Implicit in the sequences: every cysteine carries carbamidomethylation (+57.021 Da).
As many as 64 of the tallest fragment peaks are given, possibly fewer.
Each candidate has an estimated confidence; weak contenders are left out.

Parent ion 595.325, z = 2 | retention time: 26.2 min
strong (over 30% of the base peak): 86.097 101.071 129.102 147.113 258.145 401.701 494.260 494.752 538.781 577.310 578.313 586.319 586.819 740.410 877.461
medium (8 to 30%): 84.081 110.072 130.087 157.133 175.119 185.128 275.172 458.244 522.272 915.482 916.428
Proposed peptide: IAQHTHNLQK
Estimated probability: 99%
Modifications: none
Matched intensity: 91%
Cleavages seen: 7 of 9
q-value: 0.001
Precursor neutral mass: 1188.635 Da
Stretches of unproven order: T5-N7
Assigned peaks: {"y1-H2O": 129.102, "y1": 147.113, "immonium Q": 101.071, "precursor-NH3^2": 586.819, "y9^2": 538.781, "immonium L/I": 86.097, "precursor-H2O^2": 586.319, "y8-NH3^2": 494.752, "y7": 877.461, "y6": 740.410, "b7^2": 401.701, "y8-H2O^2": 494.260, "y2-NH3": 258.145, "immonium H": 110.072, "immonium K-NH3": 84.081, "y1-NH3": 130.087, "b8": 915.482, "b2": 185.128, "y2": 275.172, "b8^2": 458.244, "b9^2": 522.272, "a2": 157.133}

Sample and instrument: The sample was taken from Pseudomonas putida KT2440. Conditions of this sample: strain: PaW85 (KT2440 isogenic); material: whole cells; genotype: wild type; medium: M9 glucose + casamino acids; time: mid-log phase. Protease: trypsin. Note that the instrument was LTQ Orbitrap XL.